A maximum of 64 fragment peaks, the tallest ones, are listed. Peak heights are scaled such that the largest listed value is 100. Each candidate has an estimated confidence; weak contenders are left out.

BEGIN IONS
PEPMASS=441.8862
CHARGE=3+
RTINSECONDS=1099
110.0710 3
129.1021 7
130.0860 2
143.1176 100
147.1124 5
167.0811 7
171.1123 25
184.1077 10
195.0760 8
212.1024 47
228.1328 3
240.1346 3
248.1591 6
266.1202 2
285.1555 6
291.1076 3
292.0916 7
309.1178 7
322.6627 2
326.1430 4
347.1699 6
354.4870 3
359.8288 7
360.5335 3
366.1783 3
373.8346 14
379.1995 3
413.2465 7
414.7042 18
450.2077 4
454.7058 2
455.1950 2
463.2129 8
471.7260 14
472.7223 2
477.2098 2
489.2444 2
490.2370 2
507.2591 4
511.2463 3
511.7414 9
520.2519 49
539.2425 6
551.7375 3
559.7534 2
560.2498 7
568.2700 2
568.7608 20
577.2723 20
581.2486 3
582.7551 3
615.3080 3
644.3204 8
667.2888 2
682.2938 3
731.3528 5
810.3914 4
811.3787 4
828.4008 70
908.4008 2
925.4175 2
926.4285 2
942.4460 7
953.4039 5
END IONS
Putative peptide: GLNPNPSHQMTK - 99%
Chemical formula: C55H90N18O18S | Monoisotopic mass: 1322.6401 Da | Precursor mass error: -2.5 ppm | Share of listed intensity explained: 82% | Cleavages seen: 10 of 11 | Measured neutral mass: 1322.637 Da | Residues whose order the peaks leave open: G1-L2
Fragment assignments:
- 110.0710: imm H
- 129.1021: y1-H2O
- 130.0860: y1-NH3
- 143.1176: a2
- 147.1124: y1
- 171.1123: b2
- 184.1077: int NP-CO
- 212.1024: int NP
- 228.1328: int LN
- 248.1591: y2
- 285.1555: b3
- 322.6627: y5++
- 326.1430: int NPN
- 347.1699: y9+++
- 366.1783: y6++
- 379.1995: y3
- 414.7042: y7++
- 450.2077: int PSHQ
- 463.2129: y8-NH3++
- 471.7260: y8++
- 489.2444: y4-H2O
- 490.2370: y4-NH3
- 507.2591: y4
- 511.2463: y9-H2O++
- 511.7414: y9-NH3++
- 520.2519: y9++
- 568.2700: y10-H2O++
- 568.7608: y10-NH3++
- 577.2723: y10++
- 581.2486: int PSHQM
- 644.3204: y5
- 682.2938: int PSHQMT
- 731.3528: y6
- 810.3914: y7-H2O
- 811.3787: y7-NH3
- 828.4008: y7
- 925.4175: y8-NH3
- 926.4285: y8-NH3 isotope
- 942.4460: y8

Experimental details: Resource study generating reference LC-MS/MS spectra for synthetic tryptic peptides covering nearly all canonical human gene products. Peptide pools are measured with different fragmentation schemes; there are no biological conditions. Recorded for this sample: run type: standard. Precursor fragmentation: HCD. These are synthetic peptides, not a digest.